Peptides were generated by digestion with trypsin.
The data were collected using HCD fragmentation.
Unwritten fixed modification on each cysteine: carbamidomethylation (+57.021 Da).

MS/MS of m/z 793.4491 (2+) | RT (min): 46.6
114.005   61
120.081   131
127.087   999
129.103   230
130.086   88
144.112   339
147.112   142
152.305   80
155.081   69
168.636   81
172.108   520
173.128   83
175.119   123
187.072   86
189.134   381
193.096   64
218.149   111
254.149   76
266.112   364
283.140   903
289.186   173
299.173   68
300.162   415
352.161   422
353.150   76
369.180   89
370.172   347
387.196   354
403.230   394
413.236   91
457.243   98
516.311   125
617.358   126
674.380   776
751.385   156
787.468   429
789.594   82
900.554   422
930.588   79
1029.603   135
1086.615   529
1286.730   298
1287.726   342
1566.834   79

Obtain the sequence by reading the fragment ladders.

Precursor neutral mass is 1584.884 Da (m/z 793.4491, charge state 2+).

Reading from the C-terminal end, the y series starts at water plus a proton (19.018):
y1 147.112: +128.094 = K
y2 218.149: +71.037 = A
y3 289.186: +71.037 = A
y4 403.230: +114.044 = N
y5 516.311: +113.081 = L/I
y6 617.358: +101.047 = T
y7 674.380: +57.022 = G
y8 787.468: +113.088 = L/I
y9 900.554: +113.086 = L/I
y10 1029.603: +129.049 = E
y11 1086.615: +57.012 = G
y13 1286.730: +200.115 = possibly L/I + S, or T + V (order not shown)
MH+ minus the last y ion: 299.16 = possibly L/I + W (order not shown)

Take a proton (1.007) as the start and read the b series from the N-terminus:
b1 172.108: +171.101 = K with the terminal +43.01
b2 300.162: +128.054 = Q
b3 387.196: +87.034 = S

The complement of y 1086.615 lies 113.09 from b 387.196: L/I

Match = [Carbamyl]-KQSLGELIGTLNAAK, mass (calc.) = 1584.884 Da. Note that the steps do not separate L from I.

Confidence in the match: 99%
Fragment matches: 129.103 y1-H2O, 130.086 y1-NH3, 144.112 a1, 147.112 y1, 172.108 b1, 187.072 internal GE, 218.149 y2, 283.140 b2-NH3, 289.186 y3, 299.173 internal LNA, 300.162 b2, 370.172 b3-NH3, 387.196 b3, 403.230 y4, 413.236 internal LGEL, 516.311 y5, 617.358 y6, 674.380 y7, 787.468 y8, 900.554 y9, 1029.603 y10, 1086.615 y11, 1286.730 y13, 1287.726 y13 M+1